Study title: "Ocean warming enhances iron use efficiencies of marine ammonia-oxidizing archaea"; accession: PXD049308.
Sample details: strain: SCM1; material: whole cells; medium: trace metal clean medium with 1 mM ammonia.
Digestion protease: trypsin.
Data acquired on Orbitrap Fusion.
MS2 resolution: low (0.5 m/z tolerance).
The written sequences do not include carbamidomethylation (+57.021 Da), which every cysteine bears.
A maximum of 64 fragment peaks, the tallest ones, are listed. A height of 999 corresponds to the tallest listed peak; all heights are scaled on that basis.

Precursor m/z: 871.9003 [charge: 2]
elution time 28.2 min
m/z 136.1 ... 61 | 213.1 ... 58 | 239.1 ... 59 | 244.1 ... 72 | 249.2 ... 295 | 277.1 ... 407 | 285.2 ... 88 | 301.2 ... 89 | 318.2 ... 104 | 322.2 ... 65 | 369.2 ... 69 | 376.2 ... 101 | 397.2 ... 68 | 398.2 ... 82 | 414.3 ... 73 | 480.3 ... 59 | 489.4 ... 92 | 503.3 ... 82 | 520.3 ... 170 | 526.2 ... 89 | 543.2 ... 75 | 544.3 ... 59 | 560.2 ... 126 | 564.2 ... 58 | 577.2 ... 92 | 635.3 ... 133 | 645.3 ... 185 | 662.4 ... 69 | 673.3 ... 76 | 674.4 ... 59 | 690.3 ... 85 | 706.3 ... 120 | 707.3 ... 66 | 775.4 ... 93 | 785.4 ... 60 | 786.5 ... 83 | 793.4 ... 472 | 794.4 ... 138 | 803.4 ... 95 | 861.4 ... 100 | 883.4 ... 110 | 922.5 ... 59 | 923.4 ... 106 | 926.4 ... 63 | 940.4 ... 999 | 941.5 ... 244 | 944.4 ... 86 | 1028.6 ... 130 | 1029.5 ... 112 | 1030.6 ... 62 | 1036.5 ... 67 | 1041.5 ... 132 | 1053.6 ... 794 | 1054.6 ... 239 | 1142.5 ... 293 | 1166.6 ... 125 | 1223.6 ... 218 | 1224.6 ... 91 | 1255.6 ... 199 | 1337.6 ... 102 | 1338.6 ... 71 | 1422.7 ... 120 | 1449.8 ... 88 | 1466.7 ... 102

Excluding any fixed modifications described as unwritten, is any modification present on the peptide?
The answer is no.

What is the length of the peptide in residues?
Residue count: 16.

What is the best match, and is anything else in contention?
FEENGLIFSADSDNGK [99%]

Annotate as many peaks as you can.
249.2 a2 | 277.1 b2 | 301.2 y3-NH3 | 318.2 y3 | 397.2 y8++ | 503.3 b4-NH3 or y5-NH3 | 520.3 y5 or b4 | 560.2 b5-NH3 | 577.2 b5 | 635.3 y6 | 662.4 a6 | 673.3 b6-NH3 | 690.3 b6 | 706.3 y7 | 707.3 y7 M+1 | 775.4 a7 | 785.4 b7-H2O | 786.5 b7-NH3 | 793.4 y8 | 794.4 y8 M+1 | 803.4 b7 | 923.4 y9-NH3 | 940.4 y9 | 941.5 y9 M+1 | 1036.5 y10-NH3 | 1053.6 y10 | 1054.6 y10 M+1 | 1166.6 y11 | 1223.6 y12 or b11 | 1337.6 y13 | 1338.6 y13 M+1 | 1449.8 y14-NH3 | 1466.7 y14

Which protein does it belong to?
CTP synthase (pyrG, A9A2A4), residues 475 to 490.

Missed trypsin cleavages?
Zero missed sites.